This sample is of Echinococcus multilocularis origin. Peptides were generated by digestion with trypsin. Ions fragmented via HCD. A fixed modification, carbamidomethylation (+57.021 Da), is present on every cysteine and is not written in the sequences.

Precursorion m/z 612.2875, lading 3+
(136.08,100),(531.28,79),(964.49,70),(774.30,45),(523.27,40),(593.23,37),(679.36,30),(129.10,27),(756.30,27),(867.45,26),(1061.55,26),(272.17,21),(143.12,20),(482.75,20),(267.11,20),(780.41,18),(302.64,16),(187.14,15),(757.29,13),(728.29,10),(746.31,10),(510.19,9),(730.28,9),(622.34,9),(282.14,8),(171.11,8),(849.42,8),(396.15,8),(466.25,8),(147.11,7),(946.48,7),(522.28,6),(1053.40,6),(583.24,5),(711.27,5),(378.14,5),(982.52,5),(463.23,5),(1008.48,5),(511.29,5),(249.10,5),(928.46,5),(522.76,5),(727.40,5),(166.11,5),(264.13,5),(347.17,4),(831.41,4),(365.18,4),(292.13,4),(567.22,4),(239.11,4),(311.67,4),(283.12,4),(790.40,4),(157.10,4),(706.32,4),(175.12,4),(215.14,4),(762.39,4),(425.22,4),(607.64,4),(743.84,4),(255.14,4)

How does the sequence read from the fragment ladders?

Precursor at m/z 612.2875 and 3+, hence neutral mass 1833.841 Da.

y ladder (C-terminus first), start = water + proton (19.018):
y1 175.12: +156.10 = R
y2 272.17: +97.05 = P
y4 466.25: +194.08 = a gap that may be G + H (this step gives no order)
y5 523.27: +57.02 = G
y6 622.34: +99.07 = V
y7 679.36: +57.02 = G
y8 780.41: +101.05 = T
y9 867.45: +87.04 = S
y10 964.49: +97.04 = P
y11 1061.55: +97.06 = P
MH+ - last y ion: 773.30 = a stretch of undetermined residues

b series, N-terminal residue first, counted from a proton (1.007):
b2 267.11: +266.10 = a gap that may be E + H (this step gives no order)
b3 396.15: +129.04 = E
b4 510.19: +114.04 = N
b6 774.30: +264.11 = a gap that may be T + Y (this step gives no order)

Partial sequence: (266.10 Da)EN(264.11 Da)PPSTGVG(194.08 Da)PR.

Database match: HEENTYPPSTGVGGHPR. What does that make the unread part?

HE accounts for the 266.10 gap (calc. 266.102).
TY accounts for the 264.11 gap (calc. 264.111).
GH accounts for the 194.08 gap (calc. 194.080).
Total: 1833.839 Da calculated, 1833.841 Da from the precursor.

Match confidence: 99%
Marked peaks: y1 = 175.12; y2 = 272.17; y4 = 466.25; y5 = 523.27; y6 = 622.34; y6 2+ = 311.67; y7 = 679.36; y8 = 780.41; y9 = 867.45; y10 = 964.49; y10 2+ = 482.75; y11 = 1061.55; y11 2+ = 531.28; b2 = 267.11; b3 = 396.15; b4 = 510.19; b6 = 774.30; y2-NH3 = 255.14; y9-H2O 2+ = 425.22; y10-H2O = 946.48; y11-H2O 2+ = 522.28; y11-NH3 2+ = 522.76; b2-H2O = 249.10; b3-H2O = 378.14; b5-H2O = 593.23; b6-H2O = 756.30; b6-NH3 = 757.29; a2 = 239.11; a6 = 746.31; internal GV-CO = 129.10; internal GV = 157.10; internal PPS-H2O = 264.13; internal PPS = 282.14; immonium Y = 136.08